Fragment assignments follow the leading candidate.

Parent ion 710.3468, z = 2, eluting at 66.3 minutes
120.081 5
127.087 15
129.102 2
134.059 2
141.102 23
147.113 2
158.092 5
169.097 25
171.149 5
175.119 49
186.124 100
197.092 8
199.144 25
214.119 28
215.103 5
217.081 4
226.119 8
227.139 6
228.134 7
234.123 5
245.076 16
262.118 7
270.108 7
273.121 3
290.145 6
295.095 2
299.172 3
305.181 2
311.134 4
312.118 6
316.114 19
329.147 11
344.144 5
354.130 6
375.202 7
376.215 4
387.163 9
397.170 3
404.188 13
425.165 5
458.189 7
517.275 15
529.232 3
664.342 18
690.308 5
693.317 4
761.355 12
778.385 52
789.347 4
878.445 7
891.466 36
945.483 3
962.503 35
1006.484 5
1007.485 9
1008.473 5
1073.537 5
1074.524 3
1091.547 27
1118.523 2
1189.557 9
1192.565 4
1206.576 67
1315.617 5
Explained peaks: {"175.119": "y1+ +R", "290.145": "y2+ +D", "404.188": "y3+ +N", "517.275": "y4+ +I", "664.342": "y5+ +F", "778.385": "y6+ +N", "891.466": "y7+ +I", "962.503": "y8+ +A", "1091.547": "y9+ +E", "1206.576": "y10+ +D", "214.119": "b2+ +NV", "329.147": "b3+ +D", "458.189": "b4+ +E", "529.232": "b5+ +A", "158.092": "y1-NH3+", "273.121": "y2-NH3+", "387.163": "y3-NH3+", "761.355": "y6-NH3+", "945.483": "y8-NH3+", "1073.537": "y9-H2O+", "1074.524": "y9-NH3+", "1189.557": "y10-NH3+", "197.092": "b2-NH3+", "311.134": "b3-H2O+", "312.118": "b3-NH3+", "186.124": "a2+", "215.103": "internal VD", "217.081": "internal DE-CO", "228.134": "internal IN", "234.123": "internal NF-CO", "245.076": "internal DE", "262.118": "internal NF", "299.172": "internal AIN", "316.114": "internal DEA", "344.144": "internal VDE", "375.202": "internal INF", "120.081": "Imm-F"}
ID: NVDEAINFINDR (confidence 0.99)
Molecular formula: C60H94N18O22; Calculated mass: 1418.6790 Da; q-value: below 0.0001; Precursor neutral mass: 1418.679 Da; Order not shown by the fragments: N1-V2

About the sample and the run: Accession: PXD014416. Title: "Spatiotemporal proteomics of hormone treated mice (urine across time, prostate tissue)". Source species: Mus musculus. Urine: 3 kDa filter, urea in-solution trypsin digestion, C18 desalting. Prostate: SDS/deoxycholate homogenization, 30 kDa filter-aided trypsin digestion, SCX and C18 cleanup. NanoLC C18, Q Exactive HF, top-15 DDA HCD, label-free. The sample: material: prostate; treatment: untreated; time: 8 weeks. Proteins were proteolysed with trypsin. Fragmentation was carried out by HCD.